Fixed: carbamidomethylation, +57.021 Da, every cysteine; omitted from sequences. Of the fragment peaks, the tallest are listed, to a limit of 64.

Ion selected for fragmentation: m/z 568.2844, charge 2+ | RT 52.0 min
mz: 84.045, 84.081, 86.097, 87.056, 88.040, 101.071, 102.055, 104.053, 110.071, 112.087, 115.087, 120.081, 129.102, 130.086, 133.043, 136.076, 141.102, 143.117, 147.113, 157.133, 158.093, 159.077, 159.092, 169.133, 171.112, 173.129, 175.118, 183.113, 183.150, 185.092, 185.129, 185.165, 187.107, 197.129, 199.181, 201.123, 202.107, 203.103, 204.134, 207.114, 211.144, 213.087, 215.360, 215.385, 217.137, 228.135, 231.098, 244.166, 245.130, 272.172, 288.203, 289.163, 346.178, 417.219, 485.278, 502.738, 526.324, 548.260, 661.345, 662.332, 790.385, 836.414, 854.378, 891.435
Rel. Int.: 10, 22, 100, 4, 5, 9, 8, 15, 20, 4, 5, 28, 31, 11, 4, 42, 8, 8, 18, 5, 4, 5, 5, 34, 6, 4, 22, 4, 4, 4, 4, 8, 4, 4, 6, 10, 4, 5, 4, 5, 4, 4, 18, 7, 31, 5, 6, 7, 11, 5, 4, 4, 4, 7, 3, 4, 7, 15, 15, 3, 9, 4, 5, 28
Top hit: LMTELMQNR [secure]
Formula: C46H82N14O15S2; Intensity explained: 43%; Observed mass: 1134.554 Da; Residues whose order the peaks leave open: L1-M2
Explained peaks: Imm-E-H2O 84.045 | Imm-L/I 86.097 | Imm-N 87.056 | Imm-Q 101.071 | Imm-E 102.055 | Imm-M 104.053 | Imm-R-NH3 112.087 | y1-NH3 158.093 | y1 175.118 | a2 217.137 | b2 245.130 | y2 289.163 | b3 346.178 | y3 417.219 | y8-H2O++ 502.738 | y4 548.260 | y5 661.345 | y6 790.385 | y7 891.435

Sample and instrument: Digestion enzyme: trypsin. Spectra from Q Exactive HF-X, fragmentation method HCD.